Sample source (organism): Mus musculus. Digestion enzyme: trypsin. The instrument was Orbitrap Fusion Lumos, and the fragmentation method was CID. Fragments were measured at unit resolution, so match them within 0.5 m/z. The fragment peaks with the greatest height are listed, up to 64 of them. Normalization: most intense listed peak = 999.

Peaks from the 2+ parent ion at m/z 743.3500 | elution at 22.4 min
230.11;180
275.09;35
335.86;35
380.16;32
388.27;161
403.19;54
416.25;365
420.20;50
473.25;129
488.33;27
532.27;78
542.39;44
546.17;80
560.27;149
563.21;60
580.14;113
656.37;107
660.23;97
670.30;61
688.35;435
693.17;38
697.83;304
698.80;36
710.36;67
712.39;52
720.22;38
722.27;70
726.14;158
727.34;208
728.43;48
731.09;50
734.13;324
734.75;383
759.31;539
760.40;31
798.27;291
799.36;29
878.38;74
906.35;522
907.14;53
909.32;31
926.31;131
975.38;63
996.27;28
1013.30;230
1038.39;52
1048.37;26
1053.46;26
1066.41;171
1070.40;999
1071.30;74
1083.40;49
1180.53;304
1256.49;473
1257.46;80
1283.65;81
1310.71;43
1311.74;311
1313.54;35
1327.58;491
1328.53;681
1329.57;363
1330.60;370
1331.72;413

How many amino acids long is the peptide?
10 amino acid residues.

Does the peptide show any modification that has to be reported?
Yes, record a TMT 6/10/11-plex tag on the N-terminus and carbamidomethylation on C7.

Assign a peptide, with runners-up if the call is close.
[TMT6plex]-WGSQAFC[Carbamidomethyl]NMR - 0.99

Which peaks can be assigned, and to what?
y3 at 420.20; y4 at 580.14; y5 at 727.34; y6 at 798.27; y7 at 926.31; y8 at 1013.30; y9 at 1070.40; b1 at 416.25; b2 at 473.25; b3 at 560.27; b4 at 688.35; b5 at 759.31; b6 at 906.35; b7 at 1066.41; b8 at 1180.53; y3-17 at 403.19; y4-17 at 563.21; y7-17 at 909.32; y8-17 at 996.27; y9-17 at 1053.46; b4-18 at 670.30; b7-18 at 1048.37; a1 at 388.27; a3 at 532.27; a4 at 660.23; a6 at 878.38; a7 at 1038.39; parent-18^2 at 734.75; y5 13C at 728.43; b5 13C at 760.40; y6 13C at 799.36; y9 13C at 1071.30

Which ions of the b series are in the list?
b1, b2, b3, b4, b5, b6, b7 and b8.

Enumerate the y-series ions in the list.
y3, y4, y5, y6, y7, y8 and y9.

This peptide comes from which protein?
Cytoplasmic aconitate hydratase (Aco1, P28271), residues 159 to 168.